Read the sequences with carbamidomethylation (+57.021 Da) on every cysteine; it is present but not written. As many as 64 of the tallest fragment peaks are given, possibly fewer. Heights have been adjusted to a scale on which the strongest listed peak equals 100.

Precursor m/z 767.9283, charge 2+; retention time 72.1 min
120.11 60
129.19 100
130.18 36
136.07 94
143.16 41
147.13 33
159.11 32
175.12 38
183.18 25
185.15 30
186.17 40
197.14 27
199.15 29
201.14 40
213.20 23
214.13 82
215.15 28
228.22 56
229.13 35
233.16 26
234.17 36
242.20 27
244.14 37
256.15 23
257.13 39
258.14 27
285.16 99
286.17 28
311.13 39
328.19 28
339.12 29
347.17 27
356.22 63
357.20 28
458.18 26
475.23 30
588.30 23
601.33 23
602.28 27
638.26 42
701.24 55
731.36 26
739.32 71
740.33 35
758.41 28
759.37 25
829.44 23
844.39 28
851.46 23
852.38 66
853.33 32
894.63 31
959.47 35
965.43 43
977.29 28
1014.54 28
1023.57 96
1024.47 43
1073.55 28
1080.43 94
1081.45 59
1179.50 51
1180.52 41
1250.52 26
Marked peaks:
147.13 y1 +K
234.17 y2 +S
347.17 y3 +I
475.23 y4 +Q
638.26 y5 +Y
739.32 y6 +T
852.38 y7 +L
965.43 y8 +I
1080.43 y9 +D
1179.50 y10 +V
1250.52 y11 +A
214.13 b2 +VN
285.16 b3 +A
356.22 b4 +A
458.18 y4-NH3
197.14 b2-NH3
339.12 b4-NH3
186.17 a2
257.13 a3
328.19 a4
136.07 Imm-Y
740.33 y6 13C
853.33 y7 13C
1081.45 y9 13C
1180.52 y10 13C
Proposed peptides:
1. VNAAVDILTYQISK, probability 99%
PTMs: none
Monoisotopic mass: 1533.8403 Da
Share of listed intensity explained: 47%
Cleavages seen: 12 of 13
Neutral mass: 1533.842 Da
Stretches of unproven order: V1-N2

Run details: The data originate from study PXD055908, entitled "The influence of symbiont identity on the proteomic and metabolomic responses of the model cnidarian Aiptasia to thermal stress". The material is from Exaiptasia diaphana. Sample conditions: material: host tissue fraction (symbionts removed). The proteins were cleaved with trypsin. The mass spectrometer used was Orbitrap Fusion Lumos, with HCD as the fragmentation method. Fragments were measured at unit resolution, so match them within 0.5 m/z.